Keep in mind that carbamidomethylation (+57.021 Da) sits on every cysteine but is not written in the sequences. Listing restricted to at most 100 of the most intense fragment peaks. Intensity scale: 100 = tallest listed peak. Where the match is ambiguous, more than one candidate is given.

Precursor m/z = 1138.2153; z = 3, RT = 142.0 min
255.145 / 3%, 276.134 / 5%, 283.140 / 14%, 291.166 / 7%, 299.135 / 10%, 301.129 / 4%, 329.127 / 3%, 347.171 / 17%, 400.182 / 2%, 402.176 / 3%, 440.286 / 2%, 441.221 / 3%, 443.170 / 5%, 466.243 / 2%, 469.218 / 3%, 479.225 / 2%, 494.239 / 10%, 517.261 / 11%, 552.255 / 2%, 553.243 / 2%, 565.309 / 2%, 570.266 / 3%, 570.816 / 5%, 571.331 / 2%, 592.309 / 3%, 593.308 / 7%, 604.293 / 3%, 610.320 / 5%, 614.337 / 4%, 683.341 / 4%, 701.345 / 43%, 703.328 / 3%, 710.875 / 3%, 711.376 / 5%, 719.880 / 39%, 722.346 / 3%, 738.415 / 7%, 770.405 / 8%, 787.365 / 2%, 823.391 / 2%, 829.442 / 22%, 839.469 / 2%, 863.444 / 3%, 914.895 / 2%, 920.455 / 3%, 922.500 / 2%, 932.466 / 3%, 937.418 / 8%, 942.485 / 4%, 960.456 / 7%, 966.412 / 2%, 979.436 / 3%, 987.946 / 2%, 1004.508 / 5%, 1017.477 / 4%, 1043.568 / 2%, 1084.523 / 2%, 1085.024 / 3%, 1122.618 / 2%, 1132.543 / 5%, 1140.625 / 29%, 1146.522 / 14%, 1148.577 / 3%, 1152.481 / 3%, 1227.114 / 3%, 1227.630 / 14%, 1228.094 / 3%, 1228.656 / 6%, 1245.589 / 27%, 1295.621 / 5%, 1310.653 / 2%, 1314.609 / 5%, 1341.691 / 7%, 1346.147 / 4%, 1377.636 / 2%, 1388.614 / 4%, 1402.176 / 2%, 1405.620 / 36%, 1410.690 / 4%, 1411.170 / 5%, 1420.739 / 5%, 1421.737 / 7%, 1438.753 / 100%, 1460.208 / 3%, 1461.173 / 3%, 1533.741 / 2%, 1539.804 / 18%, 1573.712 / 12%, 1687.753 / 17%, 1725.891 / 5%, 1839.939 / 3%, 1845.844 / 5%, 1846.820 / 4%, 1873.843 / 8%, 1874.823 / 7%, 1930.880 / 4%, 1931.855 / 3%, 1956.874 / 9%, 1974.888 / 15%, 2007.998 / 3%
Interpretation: AFQFVETHGEVCPANWTPNSPTIKPSPEGSK, probability 0.99
Elemental formula: C152H226N40O48S
Error: +1.4 ppm
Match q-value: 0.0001
From protein: Thioredoxin-dependent peroxide reductase, mitochondrial (SFXN4, H0ZLJ2)
Measured neutral mass: 3411.624 Da
Stretches of unproven order: A1-Q3, P13-A14, T22-I23, P27-E28, G29-K31
Interpreted peaks:
* 291.166 = y(3)
* 517.261 = y(5)
* 604.293 = y(6)
* 701.345 = y(7)
* 829.442 = y(8)
* 1043.568 = y(10)
* 1140.625 = y(11)
* 570.816 = y(11)++
* 614.337 = y(12)++
* 1341.691 = y(13)
* 1438.753 = y(14)
* 719.880 = y(14)++
* 1539.804 = y(15)
* 770.405 = y(15)++
* 1725.891 = y(16)
* 863.444 = y(16)++
* 1839.939 = y(17)
* 920.455 = y(17)++
* 2007.998 = y(19)
* 1004.508 = y(19)++
* 1084.523 = y(20)++
* 1295.621 = y(24)++
* 1346.147 = y(25)++
* 1460.208 = y(27)++
* 1533.741 = y(28)++
* 347.171 = b(3)
* 494.239 = b(4)
* 593.308 = b(5)
* 722.346 = b(6)
* 823.391 = b(7)
* 960.456 = b(8)
* 1017.477 = b(9)
* 1146.522 = b(10)
* 1245.589 = b(11)
* 1405.620 = b(12)
* 1573.712 = b(14)
* 787.365 = b(14)++
* 1687.753 = b(15)
* 1873.843 = b(16)
* 937.418 = b(16)++
* 1974.888 = b(17)
* 987.946 = b(17)++
* 683.341 = y(7)-H2O
* 1122.618 = y(11)-H2O
* 1420.739 = y(14)-H2O
* 1421.737 = y(14)-NH3
* 710.875 = y(14)-H2O++
* 1956.874 = b(17)-H2O
* 979.436 = b(17)-NH3++
* 466.243 = a(4)
* 565.309 = a(5)
* 932.466 = a(8)
* 1845.844 = a(16)
* 1132.543 = precursor-NH3+++
* 276.134 = FQ internal
* 283.140 = PAN internal
* 299.135 = PNS internal
* 301.129 = NW internal
* 329.127 = CPA internal
* 400.182 = TPNS internal
* 402.176 = NWT internal
* 440.286 = PTIK internal
* 443.170 = CPAN internal
* 469.218 = PANW internal
* 570.266 = PANWT internal
* 610.320 = PNSPTI internal
* 711.376 = y(14)-H2O++ 13C
* 1085.024 = y(20)++ 13C

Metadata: The sample comes from Taeniopygia guttata. Recorded for this sample: run type: fraction series; extract: RIPA buffer protein extract, SDS-PAGE in-gel tryptic digest. Enzyme: trypsin. Fragmentation: HCD; instrument: Q Exactive.